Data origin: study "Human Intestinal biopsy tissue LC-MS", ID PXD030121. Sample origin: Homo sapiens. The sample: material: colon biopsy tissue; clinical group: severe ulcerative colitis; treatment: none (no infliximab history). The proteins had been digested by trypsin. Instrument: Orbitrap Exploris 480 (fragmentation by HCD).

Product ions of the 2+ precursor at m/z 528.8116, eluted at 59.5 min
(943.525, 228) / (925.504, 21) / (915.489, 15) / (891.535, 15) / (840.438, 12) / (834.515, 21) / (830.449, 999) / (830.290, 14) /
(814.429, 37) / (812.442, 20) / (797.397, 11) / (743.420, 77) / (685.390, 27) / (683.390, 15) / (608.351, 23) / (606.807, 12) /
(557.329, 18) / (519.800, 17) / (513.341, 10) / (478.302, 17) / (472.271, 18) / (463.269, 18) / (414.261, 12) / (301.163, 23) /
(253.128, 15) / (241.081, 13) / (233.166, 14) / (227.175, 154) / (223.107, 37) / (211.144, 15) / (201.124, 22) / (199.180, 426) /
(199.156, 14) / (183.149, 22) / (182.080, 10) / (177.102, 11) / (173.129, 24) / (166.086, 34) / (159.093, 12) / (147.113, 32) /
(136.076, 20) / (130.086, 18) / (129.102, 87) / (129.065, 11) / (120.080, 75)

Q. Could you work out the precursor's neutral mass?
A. The neutral mass is 1055.609 Da, from (m/z − 1.00728) × 2.

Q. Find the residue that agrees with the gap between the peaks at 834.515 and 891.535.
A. A gap of 57.020 fits glycine (G), residue mass 57.021.

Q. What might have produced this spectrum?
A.
1. ILSGRPPLGF - 99%

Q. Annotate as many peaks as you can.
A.
120.080	F immonium
166.086	y1+
173.129	int. LS-CO
183.149	int. PL-CO
199.180	a2+
201.124	int. LS
211.144	int. PL
223.107	y2+
227.175	b2+
301.163	int. SGR
463.269	y9-H2O++
472.271	y9++
519.800	parent-H2O++
743.420	y7+
812.442	y8-H2O+
830.449	y8+
834.515	b8+
891.535	b9+
943.525	y9+

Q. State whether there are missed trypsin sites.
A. The peptide contains none.